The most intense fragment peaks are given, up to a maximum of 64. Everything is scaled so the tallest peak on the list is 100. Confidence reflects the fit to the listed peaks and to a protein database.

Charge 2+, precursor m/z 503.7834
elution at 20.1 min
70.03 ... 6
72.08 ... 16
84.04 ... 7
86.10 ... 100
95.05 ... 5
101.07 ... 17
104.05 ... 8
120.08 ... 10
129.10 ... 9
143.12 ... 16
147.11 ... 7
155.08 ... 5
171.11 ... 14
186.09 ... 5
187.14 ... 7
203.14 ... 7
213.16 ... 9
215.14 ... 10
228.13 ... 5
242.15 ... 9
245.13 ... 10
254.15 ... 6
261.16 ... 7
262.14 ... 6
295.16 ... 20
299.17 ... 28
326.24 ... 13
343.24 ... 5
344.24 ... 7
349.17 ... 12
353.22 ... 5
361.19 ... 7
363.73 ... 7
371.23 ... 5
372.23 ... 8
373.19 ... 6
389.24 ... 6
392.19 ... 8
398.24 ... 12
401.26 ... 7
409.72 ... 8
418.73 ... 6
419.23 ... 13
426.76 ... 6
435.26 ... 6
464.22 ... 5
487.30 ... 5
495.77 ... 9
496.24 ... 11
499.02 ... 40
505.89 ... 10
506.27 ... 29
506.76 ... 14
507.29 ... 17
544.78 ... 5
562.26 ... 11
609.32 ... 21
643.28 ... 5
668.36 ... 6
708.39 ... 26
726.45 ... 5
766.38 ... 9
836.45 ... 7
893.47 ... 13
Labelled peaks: imm(V) = 72.08 | imm(Q-NH3) = 84.04 | imm(L/I) = 86.10 | imm(Q) = 101.07 | imm(F) = 120.08 | a2 = 143.12 | y1 = 147.11 | b2 = 171.11 | GQ internal = 186.09 | VL internal = 213.16 | QV internal = 228.13 | LF internal = 261.16 | y2 = 262.14 | b3 = 299.17 | y3 = 349.17 | b4 = 398.24 | y7-H2O++ = 409.72 | y7++ = 418.73 | y4 = 496.24 | y5 = 609.32 | y6 = 708.39 | y7 = 836.45 | y8 = 893.47
Potential peptides: {"LGQVLFSDK": 0.90}
Calculated monoisotopic mass: 1005.5495 Da; Explained intensity: 49%; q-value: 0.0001; From protein: Na(+)-translocating NADH-quinone reductase subunit A (nqrA, G4STG3); Residues: 54-62; Precursor neutral mass: 1005.552 Da

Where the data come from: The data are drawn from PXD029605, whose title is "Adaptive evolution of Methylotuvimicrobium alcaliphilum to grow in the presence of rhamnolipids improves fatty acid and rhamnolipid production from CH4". The sample comes from Methylotuvimicrobium alcaliphilum 20Z. Sample details: material: cells; medium: Pi medium with methane. Digest: trypsin. Mass spectrometer used: 6550 iFunnel Q-TOF LC/MS.